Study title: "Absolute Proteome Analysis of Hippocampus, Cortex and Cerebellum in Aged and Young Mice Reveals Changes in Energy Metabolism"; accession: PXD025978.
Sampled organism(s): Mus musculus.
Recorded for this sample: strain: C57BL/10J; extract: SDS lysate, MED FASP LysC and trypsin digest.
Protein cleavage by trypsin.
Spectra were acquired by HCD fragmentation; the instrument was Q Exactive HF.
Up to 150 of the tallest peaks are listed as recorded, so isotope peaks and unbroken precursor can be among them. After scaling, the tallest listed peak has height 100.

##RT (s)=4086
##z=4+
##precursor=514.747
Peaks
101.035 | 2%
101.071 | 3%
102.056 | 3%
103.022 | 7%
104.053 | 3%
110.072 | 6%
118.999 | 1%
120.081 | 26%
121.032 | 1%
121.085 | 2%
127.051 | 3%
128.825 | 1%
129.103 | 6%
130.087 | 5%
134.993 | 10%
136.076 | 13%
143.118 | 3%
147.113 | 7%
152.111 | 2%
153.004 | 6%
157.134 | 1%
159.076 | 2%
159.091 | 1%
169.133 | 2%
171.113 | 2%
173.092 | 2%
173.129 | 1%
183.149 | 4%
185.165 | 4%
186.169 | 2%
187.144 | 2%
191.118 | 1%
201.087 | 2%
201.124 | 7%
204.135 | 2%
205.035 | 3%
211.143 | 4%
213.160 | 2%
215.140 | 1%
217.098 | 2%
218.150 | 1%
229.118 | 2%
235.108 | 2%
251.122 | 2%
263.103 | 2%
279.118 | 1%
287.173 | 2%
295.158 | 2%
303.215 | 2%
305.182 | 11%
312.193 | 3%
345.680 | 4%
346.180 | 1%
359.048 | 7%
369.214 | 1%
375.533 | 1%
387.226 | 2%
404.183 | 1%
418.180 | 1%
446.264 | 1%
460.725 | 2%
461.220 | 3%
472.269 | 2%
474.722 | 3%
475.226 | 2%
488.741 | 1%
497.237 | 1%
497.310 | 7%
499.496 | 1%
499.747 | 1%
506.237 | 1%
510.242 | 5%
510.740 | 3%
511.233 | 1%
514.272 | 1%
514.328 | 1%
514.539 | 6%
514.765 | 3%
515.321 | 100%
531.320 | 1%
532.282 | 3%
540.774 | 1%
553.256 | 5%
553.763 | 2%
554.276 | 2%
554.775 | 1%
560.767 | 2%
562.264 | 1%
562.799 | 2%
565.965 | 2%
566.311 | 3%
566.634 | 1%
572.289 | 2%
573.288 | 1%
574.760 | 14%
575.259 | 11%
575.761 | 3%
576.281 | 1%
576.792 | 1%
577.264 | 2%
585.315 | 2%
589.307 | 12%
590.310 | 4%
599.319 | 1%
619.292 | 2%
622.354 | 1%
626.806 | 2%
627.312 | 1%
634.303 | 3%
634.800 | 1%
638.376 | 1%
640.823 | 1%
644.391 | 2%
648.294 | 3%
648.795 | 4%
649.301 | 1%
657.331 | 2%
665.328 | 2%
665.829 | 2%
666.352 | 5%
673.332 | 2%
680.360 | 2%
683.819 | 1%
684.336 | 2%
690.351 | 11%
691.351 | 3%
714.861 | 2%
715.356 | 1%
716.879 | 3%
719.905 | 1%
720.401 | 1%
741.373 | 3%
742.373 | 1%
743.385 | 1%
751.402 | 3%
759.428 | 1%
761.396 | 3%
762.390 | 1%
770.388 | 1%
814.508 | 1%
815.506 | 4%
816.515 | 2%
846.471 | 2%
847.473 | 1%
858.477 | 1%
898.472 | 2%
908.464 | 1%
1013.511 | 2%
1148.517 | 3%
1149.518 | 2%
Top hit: (carb)-GDYHRYLAEFATGNDRK
Certainty: 75%
Not ruled out: none found
Measured neutral mass: 2054.959 Da
Marked peaks: b1+ 101.04, imm. E 102.06, imm. H 110.07, imm. F 120.08, imm. F isotope 121.09, y1-H2O+ 129.10, y1-NH3+ 130.09, imm. Y 136.08, y1+ 147.11, y2++ 152.11, b6+++ 279.12, y5++ 295.16, y2+ 303.22, y6++ 345.68, y6++ isotope 346.18, b6++ 418.18, b7++ 474.72, b7++ isotope 475.23, b8++ 510.24, b8++ isotope 510.74, y4-H2O+ 514.27, y4+ 532.28, y5-NH3+ 572.29, y5-NH3+ isotope 573.29, b9++ 574.76, b9++ isotope 575.26, b9++ 2nd isotope 575.76, y5+ 589.31, y5+ isotope 590.31, b10++ 648.29, b10++ isotope 648.80, b10++ 2nd isotope 649.30, y6-NH3+ 673.33, b11++ 683.82, y12-NH3++ 684.34, y6+ 690.35, y6+ isotope 691.35, y7+ 761.40, y8+ 908.46, b9+ 1148.52, b9+ isotope 1149.52